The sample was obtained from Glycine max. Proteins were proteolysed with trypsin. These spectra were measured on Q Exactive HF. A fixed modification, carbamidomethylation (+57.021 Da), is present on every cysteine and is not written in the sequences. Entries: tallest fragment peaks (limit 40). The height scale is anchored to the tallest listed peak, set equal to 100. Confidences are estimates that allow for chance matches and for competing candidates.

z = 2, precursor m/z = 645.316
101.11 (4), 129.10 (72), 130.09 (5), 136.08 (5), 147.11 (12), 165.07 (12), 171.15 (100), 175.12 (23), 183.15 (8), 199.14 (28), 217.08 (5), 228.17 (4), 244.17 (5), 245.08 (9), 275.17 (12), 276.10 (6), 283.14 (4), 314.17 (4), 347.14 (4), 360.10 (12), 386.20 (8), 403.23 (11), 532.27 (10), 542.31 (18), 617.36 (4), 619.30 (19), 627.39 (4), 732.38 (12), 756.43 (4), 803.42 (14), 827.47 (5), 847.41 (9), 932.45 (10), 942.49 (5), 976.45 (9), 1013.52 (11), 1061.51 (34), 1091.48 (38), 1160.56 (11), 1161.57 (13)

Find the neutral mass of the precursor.
Applying (m/z − 1.00728) × 2 yields 1288.617 Da.

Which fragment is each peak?
101.11 (imm. K) | 129.10 (y1-H2O) | 130.09 (y1-NH3) | 147.11 (y1) | 171.15 (a2) | 199.14 (b2) | 217.08 (internal SE) | 245.08 (internal DE) | 275.17 (y3) | 314.17 (b3) | 360.10 (internal DED) | 386.20 (y4-NH3) | 403.23 (y4) | 532.27 (y5) | 619.30 (y6) | 732.38 (y7) | 847.41 (y8) | 976.45 (y9) | 1091.48 (y10)

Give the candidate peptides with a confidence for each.
  VVDEDLSEQGAK (confidence 99%)

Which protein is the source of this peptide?
NADPH--cytochrome P450 reductase (LOC100781568, I1K9R6), residues 196 to 207.